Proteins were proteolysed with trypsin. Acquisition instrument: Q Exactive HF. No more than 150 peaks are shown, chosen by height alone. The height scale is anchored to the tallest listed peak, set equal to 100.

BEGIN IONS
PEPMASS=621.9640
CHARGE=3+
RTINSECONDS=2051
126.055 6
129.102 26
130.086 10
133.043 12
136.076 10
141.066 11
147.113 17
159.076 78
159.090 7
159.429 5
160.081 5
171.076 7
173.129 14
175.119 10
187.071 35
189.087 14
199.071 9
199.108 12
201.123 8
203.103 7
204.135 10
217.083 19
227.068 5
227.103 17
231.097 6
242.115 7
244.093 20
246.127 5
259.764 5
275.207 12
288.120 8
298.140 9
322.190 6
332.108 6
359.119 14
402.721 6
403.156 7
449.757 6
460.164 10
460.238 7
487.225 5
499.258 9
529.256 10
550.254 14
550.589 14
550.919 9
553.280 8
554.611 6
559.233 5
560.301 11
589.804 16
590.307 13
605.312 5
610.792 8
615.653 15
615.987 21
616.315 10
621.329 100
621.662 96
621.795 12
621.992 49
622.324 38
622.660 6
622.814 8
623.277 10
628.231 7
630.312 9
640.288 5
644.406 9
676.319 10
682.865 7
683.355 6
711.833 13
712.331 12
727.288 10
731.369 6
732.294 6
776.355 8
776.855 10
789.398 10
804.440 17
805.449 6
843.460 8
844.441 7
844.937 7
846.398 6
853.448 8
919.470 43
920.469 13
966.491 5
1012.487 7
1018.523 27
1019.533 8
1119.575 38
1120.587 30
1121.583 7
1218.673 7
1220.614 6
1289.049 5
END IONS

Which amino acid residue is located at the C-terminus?
Lysine (K).

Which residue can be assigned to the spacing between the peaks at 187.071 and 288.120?
The two peaks differ by 101.049; this matches threonine (T), residue mass 101.048.

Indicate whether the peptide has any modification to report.
Yes; carbamidomethylation on C11.

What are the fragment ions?
y1: 147.113
y2: 275.207
y6: 644.406
y7: 804.440
y7++: 402.721
y8: 919.470
y8++: 460.238
y9: 1018.523
y10: 1119.575
y10++: 560.301
y11: 1218.673
y13++: 731.369
b2: 187.071
b3: 288.120
y1-H2O: 129.102
y1-NH3: 130.086
b6-H2O: 628.231
b7-H2O: 727.288
a2: 159.076
int TDD: 332.108
int DDQ: 359.119
int TDDQ: 460.164
imm C(cam): 133.043
a2 iso1: 160.081
y7 iso1: 805.449
y8 iso1: 920.469
y9 iso1: 1019.533
y10 iso1: 1120.587
y10 iso2: 1121.583

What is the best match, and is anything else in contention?
- DATDDQVTVDC[Carbamidomethyl]ANAIKK | secure, 99%

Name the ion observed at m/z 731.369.
The ion y13++ gives the peak at m/z 731.369; it corresponds to the last 13 residues (DQVTVDCANAIKK), charge 2+.

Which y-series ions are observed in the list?
y1, y2, y6, y7, y8, y9, y10, y11 and y13.